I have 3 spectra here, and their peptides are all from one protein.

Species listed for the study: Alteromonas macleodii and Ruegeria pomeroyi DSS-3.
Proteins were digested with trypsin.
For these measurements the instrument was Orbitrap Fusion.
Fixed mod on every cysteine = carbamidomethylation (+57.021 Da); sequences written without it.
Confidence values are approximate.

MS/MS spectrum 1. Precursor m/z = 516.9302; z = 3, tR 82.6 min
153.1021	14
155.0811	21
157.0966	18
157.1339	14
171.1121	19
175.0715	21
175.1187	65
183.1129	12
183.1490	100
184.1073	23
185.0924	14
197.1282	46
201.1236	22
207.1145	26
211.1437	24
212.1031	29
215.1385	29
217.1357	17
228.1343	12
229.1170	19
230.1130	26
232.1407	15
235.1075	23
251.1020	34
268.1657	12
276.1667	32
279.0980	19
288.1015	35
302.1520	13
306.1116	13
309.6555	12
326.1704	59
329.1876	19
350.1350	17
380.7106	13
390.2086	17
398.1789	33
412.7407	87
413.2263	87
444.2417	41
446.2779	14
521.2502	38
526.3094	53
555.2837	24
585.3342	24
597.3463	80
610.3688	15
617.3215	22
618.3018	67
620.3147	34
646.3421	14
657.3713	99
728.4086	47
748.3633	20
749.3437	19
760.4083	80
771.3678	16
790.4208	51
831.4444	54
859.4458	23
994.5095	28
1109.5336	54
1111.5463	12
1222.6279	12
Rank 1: GATPIDYAYAIHTR (very strong)
What each peak is: y1 = 175.12, y3++ = 207.11, b3-H2O = 212.10, b3 = 230.11, y2 = 276.17, PID internal = 326.17, DYA internal = 350.14, y6++ = 380.71, y3 = 413.23, y4 = 526.31, b6 = 555.28, y5 = 597.35, y6 = 760.41, b8-H2O = 771.37, y7 = 831.44, y8 = 994.51, y9 = 1109.53, y10 = 1222.63
Looks chimeric with: FPGLVMSQR, charge 2, m/z 517.78; its peaks: b3 = 302.15, y3 = 390.21, y4 = 521.25, y5 = 620.31, y7 = 790.42

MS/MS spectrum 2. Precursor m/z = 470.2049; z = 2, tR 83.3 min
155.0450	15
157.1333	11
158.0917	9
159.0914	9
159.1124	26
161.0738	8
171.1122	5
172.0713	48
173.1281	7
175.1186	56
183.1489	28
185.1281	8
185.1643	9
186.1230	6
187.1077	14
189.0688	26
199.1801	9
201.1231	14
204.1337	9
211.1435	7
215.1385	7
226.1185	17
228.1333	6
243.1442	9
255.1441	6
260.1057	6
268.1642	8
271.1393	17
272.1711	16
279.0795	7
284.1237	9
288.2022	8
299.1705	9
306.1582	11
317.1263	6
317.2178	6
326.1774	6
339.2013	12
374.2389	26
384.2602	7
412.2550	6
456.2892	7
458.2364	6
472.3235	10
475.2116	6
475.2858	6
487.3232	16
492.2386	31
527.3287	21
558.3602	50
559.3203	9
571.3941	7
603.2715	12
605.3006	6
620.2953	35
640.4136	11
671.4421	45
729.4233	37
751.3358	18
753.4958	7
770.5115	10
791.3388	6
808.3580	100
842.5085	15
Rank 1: MGMQWMR (very strong)
What each peak is: y1-NH3 = 158.09, immonium W = 159.09, a2 = 161.07, y1 = 175.12, b2 = 189.07, y2 = 306.16, GMQ internal = 317.13, y3-NH3 = 475.21, y3 = 492.24, y4-NH3 = 603.27, y4 = 620.30, y5 = 751.34, y6-NH3 = 791.34, y6 = 808.36
Looks chimeric with: SVLIAIPAR, charge 2, m/z 470.30; its peaks: b2 = 187.11, y4 = 456.29, y5 = 527.33, y6 = 640.41, y7 = 753.50

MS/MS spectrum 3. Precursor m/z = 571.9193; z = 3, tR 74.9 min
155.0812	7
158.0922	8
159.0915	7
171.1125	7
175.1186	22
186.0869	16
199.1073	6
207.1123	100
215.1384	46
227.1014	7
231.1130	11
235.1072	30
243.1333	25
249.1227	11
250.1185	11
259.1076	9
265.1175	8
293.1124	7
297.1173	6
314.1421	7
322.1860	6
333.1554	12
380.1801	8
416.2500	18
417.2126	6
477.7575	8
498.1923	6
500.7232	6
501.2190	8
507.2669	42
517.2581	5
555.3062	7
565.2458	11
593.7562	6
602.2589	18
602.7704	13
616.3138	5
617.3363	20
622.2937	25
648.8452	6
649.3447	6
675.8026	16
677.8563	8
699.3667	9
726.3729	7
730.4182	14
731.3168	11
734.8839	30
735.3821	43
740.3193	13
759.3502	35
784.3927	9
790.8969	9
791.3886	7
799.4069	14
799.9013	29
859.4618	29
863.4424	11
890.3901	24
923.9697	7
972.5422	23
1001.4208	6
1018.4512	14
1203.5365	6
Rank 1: AYEFGQQMHDGQFR (very strong)
What each peak is: y1-NH3 = 158.09, y1 = 175.12, GQ internal = 186.09, a2 = 207.11, b2 = 235.11, YE-CO internal = 265.12, YE internal = 293.11, y2 = 322.19, FGQ internal = 333.16, y6++ = 380.18, y8-H2O++ = 500.72, y8-NH3++ = 501.22, y4 = 507.27, y9-NH3++ = 565.25, y10-NH3++ = 593.76, y5 = 622.29, y11++ = 675.80, y12-H2O++ = 731.32, y12++ = 740.32, y6 = 759.35, y7 = 890.39, y8-NH3 = 1001.42, y8 = 1018.45, y10 = 1203.54

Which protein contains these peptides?
GTP pyrophosphokinase rsh (SPO3203, Q5LNK1, Ruegeria pomeroyi).

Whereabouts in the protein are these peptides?
AYEFGQQMHDGQFR (26-39), MGMQWMR (173-179), GATPIDYAYAIHTR (403-416).

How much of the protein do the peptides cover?
Covered residues: 35/710 (5%).